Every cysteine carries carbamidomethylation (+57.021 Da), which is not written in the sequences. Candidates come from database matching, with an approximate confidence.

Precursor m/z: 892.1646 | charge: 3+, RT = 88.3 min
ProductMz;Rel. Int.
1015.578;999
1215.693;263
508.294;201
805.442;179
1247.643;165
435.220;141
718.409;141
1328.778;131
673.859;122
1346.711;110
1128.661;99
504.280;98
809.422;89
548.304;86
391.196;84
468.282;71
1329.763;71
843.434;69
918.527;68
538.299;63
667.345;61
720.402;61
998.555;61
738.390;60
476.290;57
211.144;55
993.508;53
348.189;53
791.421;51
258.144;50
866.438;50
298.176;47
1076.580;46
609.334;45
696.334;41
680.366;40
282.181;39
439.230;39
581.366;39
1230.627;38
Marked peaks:
348.189  y3
435.220  y4
548.304  y5
718.409  y7
805.442  y8
918.527  y9
1015.578  y10
508.294  y10 2+
1128.661  y11
1215.693  y12
1328.778  y13
258.144  b3
504.280  b5
667.345  b6
809.422  b8
866.438  b9
1076.580  b11
1247.643  b13
1346.711  b14
998.555  y10-NH3
476.290  a5
211.144  int. PL
298.176  int. SLP
391.196  int. GSFV
468.282  int. PLSGL
581.366  int. PLSGLI
Top hit: IGSFVYAAGPLGNVISLPLSGLISNSK
Confidence: almost certain, 99%
Modifications: none | Elemental formula: C123H200N30O36 | Precursor mass error: -0.8 ppm | Matched intensity: 81% | Cleavages seen: 17 of 26 | Protein: Putative inorganic phosphate cotransporter (PSYICH_LOCUS8770, A0A9P0D106) | Residues: 164-190 | Organism: Psylliodes chrysocephalus | Order not shown by the fragments: I1-S3, F4-V5, P10-L11, G12-N13, G21-L22, N25-K27

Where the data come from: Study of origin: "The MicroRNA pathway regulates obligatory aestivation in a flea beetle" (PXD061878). The material is from Psylliodes chrysocephalus. Experimental condition: material: whole body, adult females (pool of 4). The protein sample was treated with trypsin for digestion. Peptides were fragmented with HCD and the spectra were recorded on Q Exactive.